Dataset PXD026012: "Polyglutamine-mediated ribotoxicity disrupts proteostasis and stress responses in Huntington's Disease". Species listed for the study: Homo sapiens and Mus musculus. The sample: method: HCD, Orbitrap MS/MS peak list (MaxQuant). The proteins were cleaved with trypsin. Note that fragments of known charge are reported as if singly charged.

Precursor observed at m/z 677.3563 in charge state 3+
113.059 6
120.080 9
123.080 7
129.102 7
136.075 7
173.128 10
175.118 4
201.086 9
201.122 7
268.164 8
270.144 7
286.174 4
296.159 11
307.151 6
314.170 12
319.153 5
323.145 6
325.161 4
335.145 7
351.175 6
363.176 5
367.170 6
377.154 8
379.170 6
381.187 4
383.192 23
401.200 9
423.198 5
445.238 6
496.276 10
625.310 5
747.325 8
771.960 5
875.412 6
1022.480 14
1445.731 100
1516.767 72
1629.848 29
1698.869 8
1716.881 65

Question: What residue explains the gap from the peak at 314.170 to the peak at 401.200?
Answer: The step is 87.030; serine (S) has residue mass 87.032 and matches it.

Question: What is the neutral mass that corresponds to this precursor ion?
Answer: Multiplying (m/z − 1.00728) by 3 gives a neutral mass of 2029.047 Da.

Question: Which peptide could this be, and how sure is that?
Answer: (+42.01)-ASLSLAPVNIFKAGADEER
Assignment confidence: high

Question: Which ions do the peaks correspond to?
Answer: 120.080 -> Imm-F; 173.128 -> SL-CO internal; 175.118 -> y1; 201.086 -> b2; 201.122 -> SL internal; 268.164 -> APV internal; 286.174 -> a3; 296.159 -> b3-H2O; 314.170 -> b3; 383.192 -> b4-H2O; 401.200 -> b4; 496.276 -> b5-H2O; 625.310 -> y11 2+; 747.325 -> y7; 875.412 -> y8; 1022.480 -> y9; 1445.731 -> y13; 1516.767 -> y14; 1629.848 -> y15; 1698.869 -> y16-H2O; 1716.881 -> y16